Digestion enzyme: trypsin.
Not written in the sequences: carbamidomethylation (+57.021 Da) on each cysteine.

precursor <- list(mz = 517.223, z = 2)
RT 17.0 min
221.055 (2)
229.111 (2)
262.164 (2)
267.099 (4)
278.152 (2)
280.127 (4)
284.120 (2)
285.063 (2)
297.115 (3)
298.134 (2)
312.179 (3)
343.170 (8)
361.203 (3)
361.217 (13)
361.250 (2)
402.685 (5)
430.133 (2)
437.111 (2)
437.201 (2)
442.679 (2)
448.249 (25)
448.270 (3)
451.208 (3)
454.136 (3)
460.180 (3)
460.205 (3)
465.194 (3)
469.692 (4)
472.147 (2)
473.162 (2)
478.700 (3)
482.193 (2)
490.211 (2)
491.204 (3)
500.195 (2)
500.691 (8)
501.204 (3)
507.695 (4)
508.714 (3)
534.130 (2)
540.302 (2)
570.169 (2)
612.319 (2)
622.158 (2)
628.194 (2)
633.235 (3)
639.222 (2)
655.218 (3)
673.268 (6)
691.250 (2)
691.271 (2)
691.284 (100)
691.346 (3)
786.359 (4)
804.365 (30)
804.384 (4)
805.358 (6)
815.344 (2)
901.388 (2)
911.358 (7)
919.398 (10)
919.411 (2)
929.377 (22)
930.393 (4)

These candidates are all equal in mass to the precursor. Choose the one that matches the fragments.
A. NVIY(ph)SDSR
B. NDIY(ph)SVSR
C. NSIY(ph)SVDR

B (NDIY(ph)SVSR).

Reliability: 0.99
Explained peaks:
y3 361.217
y6++ 402.685
y4 448.249
y7++ 460.205
DIY(ph) internal 472.147
p-NH3++ 508.714
b5-H2O 655.218
y5-H2O 673.268
y5 691.284
y6-H2O 786.359
y6 804.365
y7-H2O 901.388
y7 919.398